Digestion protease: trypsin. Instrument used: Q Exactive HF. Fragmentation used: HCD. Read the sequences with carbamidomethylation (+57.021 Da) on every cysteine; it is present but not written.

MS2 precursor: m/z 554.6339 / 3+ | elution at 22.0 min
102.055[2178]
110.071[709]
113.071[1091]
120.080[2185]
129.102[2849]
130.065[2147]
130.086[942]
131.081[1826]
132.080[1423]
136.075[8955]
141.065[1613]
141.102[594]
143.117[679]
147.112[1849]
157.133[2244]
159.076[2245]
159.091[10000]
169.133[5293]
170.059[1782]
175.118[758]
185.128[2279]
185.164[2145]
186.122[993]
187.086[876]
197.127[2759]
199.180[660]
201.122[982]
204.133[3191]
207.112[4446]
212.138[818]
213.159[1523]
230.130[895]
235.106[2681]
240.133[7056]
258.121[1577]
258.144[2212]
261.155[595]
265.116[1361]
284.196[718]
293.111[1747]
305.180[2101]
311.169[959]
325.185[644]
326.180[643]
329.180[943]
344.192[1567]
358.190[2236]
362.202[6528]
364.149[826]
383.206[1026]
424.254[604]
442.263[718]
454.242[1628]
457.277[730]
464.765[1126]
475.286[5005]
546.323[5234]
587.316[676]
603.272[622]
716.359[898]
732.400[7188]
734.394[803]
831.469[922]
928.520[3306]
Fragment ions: 147.11 y1 +K | 204.13 y2 +G | 305.18 y3 +T | 362.20 y4 +G | 475.29 y5 +I | 546.32 y6 +A | 732.40 y7 +W | 831.47 y8 +V | 928.52 y9 +P | 464.77 y9^2 | 159.08 b2 +GT | 258.14 b3 +V | 442.26 b5 +IA | 129.10 y1-H2O | 130.09 y1-NH3 | 186.12 y2-H2O | 344.19 y4-H2O | 457.28 y5-H2O | 358.19 y7-NH3^2 | 141.07 b2-H2O | 240.13 b3-H2O | 424.25 b5-H2O | 587.32 b6-H2O | 716.36 b7-H2O | 131.08 a2 | 157.13 int(IA-CO) | 169.13 int(PV-CO) | 185.13 int(IA) | 185.16 int(VI-CO) | 197.13 int(PV) | 201.12 int(TV) | 207.11 int(AY-CO) | 213.16 int(VI) | 230.13 int(WA-CO) | 235.11 int(AY) | 258.12 int(WA) | 265.12 int(YE-CO) | 284.20 int(VIA) | 293.11 int(YE) | 329.18 int(IGTG) | 364.15 int(AYE) | 383.21 int(PVW) | 454.24 int(PVWA) | 102.06 imm E | 136.08 imm Y | 159.09 imm W
ID: GTVIAYEPVWAIGTGK, fairly confident, 95%
Modifications: none | Share of listed intensity explained: 87% | Bonds covered: 12 of 15 | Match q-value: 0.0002 | Order taken from the database: G1-T2, I4-A5, Y6-E7